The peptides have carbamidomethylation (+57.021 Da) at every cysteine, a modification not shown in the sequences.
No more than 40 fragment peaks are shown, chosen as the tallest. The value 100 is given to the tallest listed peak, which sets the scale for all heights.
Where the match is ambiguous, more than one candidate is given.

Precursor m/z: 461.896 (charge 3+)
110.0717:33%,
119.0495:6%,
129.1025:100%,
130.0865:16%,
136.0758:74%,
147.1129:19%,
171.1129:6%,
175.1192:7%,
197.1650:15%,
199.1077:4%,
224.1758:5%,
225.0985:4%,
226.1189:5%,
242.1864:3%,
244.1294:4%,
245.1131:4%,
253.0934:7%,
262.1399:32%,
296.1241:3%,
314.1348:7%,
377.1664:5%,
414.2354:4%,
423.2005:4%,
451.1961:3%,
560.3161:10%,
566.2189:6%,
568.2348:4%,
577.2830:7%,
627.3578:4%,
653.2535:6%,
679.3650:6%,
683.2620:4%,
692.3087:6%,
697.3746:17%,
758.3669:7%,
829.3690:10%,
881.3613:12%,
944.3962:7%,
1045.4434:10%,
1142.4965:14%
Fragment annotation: immonium H 110.07, y1-H2O 129.10, y1-NH3 130.09, y1 147.11, b2-H2O 224.18, b2 242.19, y2-H2O 244.13, y2-NH3 245.11, y2 262.14, PTD-H2O internal 296.12, PTD internal 314.13, y3 377.17, PTDH internal 451.20, PTDHD internal 566.22, y5 577.28, PTDHDS internal 653.25, y6 692.31, y7 829.37, y8 944.40, y9 1045.44, y10 1142.50
Proposed sequence: KLPTDHDSLDDK
Posterior probability: 99%
Mods: none | Chemical formula: C58H94N16O23 | Calculated monoisotopic mass: 1382.6678 Da | Explained intensity: 60% | Bonds covered: 9 of 11 | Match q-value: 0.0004 | Precursor neutral mass: 1382.666 Da | Stretches of unproven order: K1-L2, S8-L9

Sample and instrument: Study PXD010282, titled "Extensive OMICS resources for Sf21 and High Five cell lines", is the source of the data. The study covers Spodoptera frugiperda and Trichoplusia ni. Conditions of this sample: strain: Sf21; material: cells; extract: tryptic peptides, high pH reversed-phase prefractionated; method: MaxQuant Andromeda peak list, HCD FTMS. Proteins were digested with trypsin. The peak lists were processed by MaxQuant, which moves fragments of known charge to their 1+ m/z.